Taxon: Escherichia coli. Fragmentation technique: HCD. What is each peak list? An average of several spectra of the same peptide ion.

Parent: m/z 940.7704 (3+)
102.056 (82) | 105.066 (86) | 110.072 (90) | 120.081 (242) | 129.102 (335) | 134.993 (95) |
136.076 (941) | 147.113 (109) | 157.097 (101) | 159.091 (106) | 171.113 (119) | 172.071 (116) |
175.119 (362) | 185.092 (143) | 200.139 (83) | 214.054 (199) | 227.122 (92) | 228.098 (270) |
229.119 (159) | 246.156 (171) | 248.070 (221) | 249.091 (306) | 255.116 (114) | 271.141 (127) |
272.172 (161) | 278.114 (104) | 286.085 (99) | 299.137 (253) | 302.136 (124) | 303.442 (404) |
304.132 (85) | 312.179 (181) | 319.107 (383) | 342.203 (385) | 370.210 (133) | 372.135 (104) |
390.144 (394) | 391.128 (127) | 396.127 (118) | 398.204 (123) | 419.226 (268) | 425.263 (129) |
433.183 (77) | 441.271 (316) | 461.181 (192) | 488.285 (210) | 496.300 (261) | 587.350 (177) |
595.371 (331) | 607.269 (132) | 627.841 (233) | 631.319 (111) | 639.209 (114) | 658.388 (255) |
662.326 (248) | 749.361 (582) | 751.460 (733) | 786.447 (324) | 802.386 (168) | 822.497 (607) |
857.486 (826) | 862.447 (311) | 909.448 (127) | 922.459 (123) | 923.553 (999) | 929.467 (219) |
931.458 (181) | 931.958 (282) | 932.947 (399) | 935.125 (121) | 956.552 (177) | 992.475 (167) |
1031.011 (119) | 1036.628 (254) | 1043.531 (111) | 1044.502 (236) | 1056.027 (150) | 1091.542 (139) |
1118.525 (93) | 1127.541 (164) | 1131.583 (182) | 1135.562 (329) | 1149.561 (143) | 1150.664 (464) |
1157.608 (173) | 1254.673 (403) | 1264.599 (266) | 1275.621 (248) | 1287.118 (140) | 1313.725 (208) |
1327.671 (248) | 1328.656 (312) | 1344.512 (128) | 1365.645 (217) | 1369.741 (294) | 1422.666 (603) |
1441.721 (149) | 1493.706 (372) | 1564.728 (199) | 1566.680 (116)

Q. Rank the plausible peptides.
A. TM(+15.99)M(+15.99)QDAGFESVDYYNLTAGVVALHR (0.99)

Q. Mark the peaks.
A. 102.06: imm. E | 110.07: imm. H | 120.08: imm. F | 136.08: imm. Y | 175.12: y(1) | 185.09: b(2)-64 | 249.09: b(2) | 302.14: internal-SVD | 312.18: y(2) | 391.13: internal-M(+15.99)QD | 396.13: b(3) | 425.26: y(3) | 496.30: y(4) | 595.37: y(5) | 639.21: b(5) | 751.46: y(7) | 822.50: y(8) | 923.55: y(9) | 1036.63: y(10) | 1056.03: y(19)^2 | 1091.54: y(20)^2 | 1150.66: y(11) | 1313.73: y(12) | 1344.51: b(12)

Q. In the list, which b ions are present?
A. b2, b3, b5 and b12.

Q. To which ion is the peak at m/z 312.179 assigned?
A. m/z 312.179 is labelled y(2), which refers to the last 2 residues (HR), charge 1+.

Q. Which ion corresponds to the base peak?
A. m/z 923.553 corresponds to y(9), i.e. the last 9 residues (TAGVVALHR), charge 1+.